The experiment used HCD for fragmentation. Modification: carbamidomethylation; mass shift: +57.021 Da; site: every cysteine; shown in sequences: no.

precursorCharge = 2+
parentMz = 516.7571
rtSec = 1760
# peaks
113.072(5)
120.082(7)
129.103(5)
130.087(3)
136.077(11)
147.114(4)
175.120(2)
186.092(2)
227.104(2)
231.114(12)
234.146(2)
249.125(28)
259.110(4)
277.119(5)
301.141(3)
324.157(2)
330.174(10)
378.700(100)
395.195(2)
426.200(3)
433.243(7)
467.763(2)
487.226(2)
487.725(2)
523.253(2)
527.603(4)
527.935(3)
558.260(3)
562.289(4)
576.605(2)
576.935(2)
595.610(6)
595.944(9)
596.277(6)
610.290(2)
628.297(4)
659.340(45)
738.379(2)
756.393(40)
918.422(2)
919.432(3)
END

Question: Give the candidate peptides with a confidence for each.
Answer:
1) EFPPEAQSK [confident, 98%]

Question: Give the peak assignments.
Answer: F immonium = 120.082, y1-H2O = 129.103, y1-NH3 = 130.087, y1 = 147.114, internal-PE = 227.104, y2 = 234.146, a2 = 249.125, b2-H2O = 259.110, b2 = 277.119, internal-PPE = 324.157, y6++ = 330.174, y7++ = 378.700, internal-PPEA = 395.195, internal-PEAQ = 426.200, y4 = 433.243, internal-PPEAQ = 523.253, y5 = 562.289, internal-PPEAQS = 610.290, y6 = 659.340, y7-H2O = 738.379, y7 = 756.393

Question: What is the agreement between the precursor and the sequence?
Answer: The theoretical m/z is 516.7535, which gives an error of +7.0 ppm.